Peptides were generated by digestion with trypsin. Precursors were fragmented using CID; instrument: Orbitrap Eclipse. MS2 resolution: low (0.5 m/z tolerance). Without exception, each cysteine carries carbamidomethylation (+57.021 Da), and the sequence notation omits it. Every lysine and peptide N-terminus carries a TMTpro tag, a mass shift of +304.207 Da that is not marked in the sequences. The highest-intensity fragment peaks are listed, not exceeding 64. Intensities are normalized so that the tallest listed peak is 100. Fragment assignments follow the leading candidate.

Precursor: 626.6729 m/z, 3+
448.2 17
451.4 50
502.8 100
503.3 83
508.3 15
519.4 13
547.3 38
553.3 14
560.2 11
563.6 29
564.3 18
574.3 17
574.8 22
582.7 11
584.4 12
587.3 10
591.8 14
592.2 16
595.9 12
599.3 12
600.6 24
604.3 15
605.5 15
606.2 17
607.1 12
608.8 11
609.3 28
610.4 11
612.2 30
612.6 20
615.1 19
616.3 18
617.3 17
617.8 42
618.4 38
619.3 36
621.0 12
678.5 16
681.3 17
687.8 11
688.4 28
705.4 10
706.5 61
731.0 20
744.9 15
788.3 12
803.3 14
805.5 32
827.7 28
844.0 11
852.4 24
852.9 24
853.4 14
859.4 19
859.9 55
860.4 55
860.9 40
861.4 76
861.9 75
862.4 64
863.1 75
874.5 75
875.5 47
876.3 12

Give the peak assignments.
502.8 is b(6) 2+, 503.3 is b(2), 874.5 is y(7), 875.5 is y(7) isotope, 604.3 is b(3), 595.9 is b(7) 2+

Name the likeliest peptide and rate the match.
{"TPTREDWALISER": "confident"}